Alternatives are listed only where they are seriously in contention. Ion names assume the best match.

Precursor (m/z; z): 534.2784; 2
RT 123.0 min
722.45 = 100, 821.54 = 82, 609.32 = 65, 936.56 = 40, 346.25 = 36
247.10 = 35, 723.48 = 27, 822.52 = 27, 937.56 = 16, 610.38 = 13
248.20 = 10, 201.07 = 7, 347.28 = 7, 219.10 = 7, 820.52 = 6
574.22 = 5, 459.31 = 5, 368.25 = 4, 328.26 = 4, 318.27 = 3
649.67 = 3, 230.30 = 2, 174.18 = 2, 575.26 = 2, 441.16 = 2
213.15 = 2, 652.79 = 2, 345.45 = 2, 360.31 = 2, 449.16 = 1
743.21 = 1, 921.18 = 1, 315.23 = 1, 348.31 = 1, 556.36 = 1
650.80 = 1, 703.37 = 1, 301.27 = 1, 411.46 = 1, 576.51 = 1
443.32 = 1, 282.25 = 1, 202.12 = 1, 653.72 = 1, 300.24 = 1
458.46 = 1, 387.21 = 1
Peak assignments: 248.20: y2; 347.28: y3; 609.32: y5; 722.45: y6; 821.54: y7; 936.56: y8; 247.10: b2; 346.25: b3; 459.31: b4; 574.22: b5; 820.52: b7; 328.26: b3-H2O; 441.16: b4-H2O; 219.10: a2; 318.27: a3; 575.26: b5 isotope; 610.38: y5 isotope; 723.48: y6 isotope; 822.52: y7 isotope; 937.56: y8 isotope
Ranked matches:
- MDVLDFVTK | near certain, 99%
Modifications: none | Molecular formula: C48H78N10O15S | Monoisotopic mass: 1066.5369 Da | Explained intensity: 91%

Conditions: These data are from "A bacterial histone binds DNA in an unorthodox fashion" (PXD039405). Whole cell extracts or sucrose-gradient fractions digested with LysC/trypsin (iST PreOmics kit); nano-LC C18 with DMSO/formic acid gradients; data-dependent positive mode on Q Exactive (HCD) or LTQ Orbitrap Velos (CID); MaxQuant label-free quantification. The sample: organism: Bdellovibrio bacteriovorus; material: cells; extract: sucrose gradient top fraction (soluble cytosolic proteins); method: LTQ Orbitrap Velos, CID, 120 min stepped gradient. Digestion: trypsin. The experiment used CID for fragmentation. MS2 resolution: low (0.5 m/z tolerance).